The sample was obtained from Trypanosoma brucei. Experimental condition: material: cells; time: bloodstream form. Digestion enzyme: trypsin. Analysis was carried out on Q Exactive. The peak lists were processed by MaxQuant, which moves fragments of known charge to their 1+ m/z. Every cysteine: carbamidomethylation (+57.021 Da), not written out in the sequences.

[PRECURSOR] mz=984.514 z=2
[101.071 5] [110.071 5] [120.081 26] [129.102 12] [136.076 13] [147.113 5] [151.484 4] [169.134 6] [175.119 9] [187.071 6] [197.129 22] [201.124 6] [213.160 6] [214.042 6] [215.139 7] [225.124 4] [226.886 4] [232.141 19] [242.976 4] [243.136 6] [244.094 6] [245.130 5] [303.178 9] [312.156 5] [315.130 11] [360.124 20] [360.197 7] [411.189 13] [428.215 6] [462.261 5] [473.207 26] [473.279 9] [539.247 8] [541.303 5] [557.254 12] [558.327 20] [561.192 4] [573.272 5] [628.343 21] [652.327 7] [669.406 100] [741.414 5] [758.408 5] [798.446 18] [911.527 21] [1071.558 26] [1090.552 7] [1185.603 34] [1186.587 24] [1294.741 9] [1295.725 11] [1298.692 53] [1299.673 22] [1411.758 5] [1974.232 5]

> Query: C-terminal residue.
Residue: arginine (R).

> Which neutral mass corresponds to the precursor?
Neutral mass: 1967.013 Da; formula: (m/z − 1.00728) × 2.

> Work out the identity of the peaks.
y6+ (669.406); y11+ (1298.692); y10+ (1185.603); y9+ (1071.558); internal PV (197.129); y8+ (911.527); y2+ (232.141); y7+ (798.446); b4-H2O+ (411.189); b5+ (557.254); internal ADQ (315.130); y4+ (473.279); y1+ (175.119); b5-H2O+ (539.247); b6-H2O+ (652.327); a2+ (215.139); y3+ (360.197); internal VL (213.160); internal DQ (244.094); internal AD (187.071); b2+ (243.136); internal IADQ (428.215); internal PV-CO (169.134); y12+ (1411.758); Imm-Q (101.071); b2-H2O+ (225.124)

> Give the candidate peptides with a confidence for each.
EIADQILNCLEPVLQGR, probability 0.99

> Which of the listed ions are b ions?
b2 and b5.

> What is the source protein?
Armadillo repeat-containing protein 1 (Tb10.6k15.1140, Q38A48), residues 94 to 110.

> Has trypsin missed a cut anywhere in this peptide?
Count: 0.

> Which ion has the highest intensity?
Ion y6+ is the peak at m/z 669.406: the last 6 residues (PVLQGR), charge 1+.